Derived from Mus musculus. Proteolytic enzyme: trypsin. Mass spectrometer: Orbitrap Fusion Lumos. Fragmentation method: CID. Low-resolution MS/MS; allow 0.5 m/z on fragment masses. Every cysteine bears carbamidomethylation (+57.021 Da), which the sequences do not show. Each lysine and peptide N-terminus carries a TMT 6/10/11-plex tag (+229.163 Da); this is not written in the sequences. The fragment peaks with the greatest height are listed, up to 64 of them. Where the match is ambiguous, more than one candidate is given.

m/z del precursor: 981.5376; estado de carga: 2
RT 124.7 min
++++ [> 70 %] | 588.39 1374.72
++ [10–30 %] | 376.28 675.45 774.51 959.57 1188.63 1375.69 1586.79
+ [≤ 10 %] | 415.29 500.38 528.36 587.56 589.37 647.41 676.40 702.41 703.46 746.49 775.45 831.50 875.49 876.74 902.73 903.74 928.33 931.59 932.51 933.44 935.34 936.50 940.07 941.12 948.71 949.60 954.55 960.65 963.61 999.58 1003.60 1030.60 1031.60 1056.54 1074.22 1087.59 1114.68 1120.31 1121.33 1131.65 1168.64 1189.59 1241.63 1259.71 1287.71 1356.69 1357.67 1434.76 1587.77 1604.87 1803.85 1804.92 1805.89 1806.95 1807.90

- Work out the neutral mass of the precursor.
  The calculation (m/z − 1.00728) × 2 returns 1961.061 Da.

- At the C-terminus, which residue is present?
  Lysine [K].

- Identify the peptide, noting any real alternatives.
  GAGLFVGQAGTADPDK
Match probability: 99%

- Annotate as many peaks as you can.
  376.28 y1; 415.29 b3; 500.38 a4; 528.36 b4; 588.39 y3; 589.37 y3 13C; 647.41 a5; 675.45 b5; 676.40 b5 13C; 703.46 y4; 746.49 a6; 774.51 b6 or y5; 831.50 b7; 875.49 y6; 931.59 a8; 932.51 y7; 933.44 y7 13C; 959.57 b8; 960.65 b8 13C; 1003.60 y8; 1030.60 b9; 1031.60 b9 13C; 1087.59 b10; 1188.63 y10 or b11; 1259.71 b12; 1287.71 y11; 1356.69 b13-H2O; 1357.67 b13-NH3; 1374.72 b13; 1375.69 b13 13C; 1434.76 y12; 1586.79 b15; 1604.87 y14

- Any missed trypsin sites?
  None were missed.